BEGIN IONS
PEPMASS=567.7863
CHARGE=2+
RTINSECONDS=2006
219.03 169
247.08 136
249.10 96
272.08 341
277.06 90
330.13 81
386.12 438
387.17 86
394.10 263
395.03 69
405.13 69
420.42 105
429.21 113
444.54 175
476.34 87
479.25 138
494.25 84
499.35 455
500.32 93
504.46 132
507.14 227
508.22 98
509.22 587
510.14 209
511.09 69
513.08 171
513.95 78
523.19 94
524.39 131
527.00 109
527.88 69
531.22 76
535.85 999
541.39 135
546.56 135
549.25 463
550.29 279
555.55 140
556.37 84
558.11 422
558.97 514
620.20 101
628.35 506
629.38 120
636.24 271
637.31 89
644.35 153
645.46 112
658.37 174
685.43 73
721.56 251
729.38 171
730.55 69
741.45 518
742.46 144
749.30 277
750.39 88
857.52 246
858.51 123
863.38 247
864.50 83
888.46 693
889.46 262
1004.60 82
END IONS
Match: M(ox)VM(ox)IEINPR (0.99)
Calculated monoisotopic mass: 1133.5573 Da | Precursor mass error: +0.7 ppm | Explained intensity: 49% | Cleavages seen: 7 of 8 | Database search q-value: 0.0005 | Neutral mass: 1133.558 Da | Order not shown by the fragments: P8-R9
Annotation: 219.03 a2+ | 247.08 b2+ | 272.08 y2+ | 386.12 y3+ | 387.17 y3+ 13C | 394.10 b3+ | 395.03 b3+ 13C | 479.25 a4+ | 494.25 y8++ | 499.35 y4+ | 500.32 y4+ 13C | 507.14 b4+ | 508.22 b4+ 13C | 558.97 p-H2O++ | 628.35 y5+ | 629.38 y5+ 13C | 636.24 b5+ | 637.31 b5+ 13C | 741.45 y6+ | 742.46 y6+ 13C | 749.30 b6+ | 750.39 b6+ 13C | 863.38 b7+ | 864.50 b7+ 13C | 888.46 y7+ | 889.46 y7+ 13C

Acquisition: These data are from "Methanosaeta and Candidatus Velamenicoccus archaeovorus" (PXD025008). Sample conditions: run type: fraction series; organism: Methanosaeta and Candidatus Velamenicoccus archaeovorus (enrichment culture); material: cells; medium: methanogenic medium with limonene as carbon source; fraction: gel slice 02. The peptides come from proteins digested with trypsin. The measurements used LTQ Orbitrap Velos as the mass spectrometer and CID for fragmentation. Expect fragment mass errors of up to 0.5 m/z.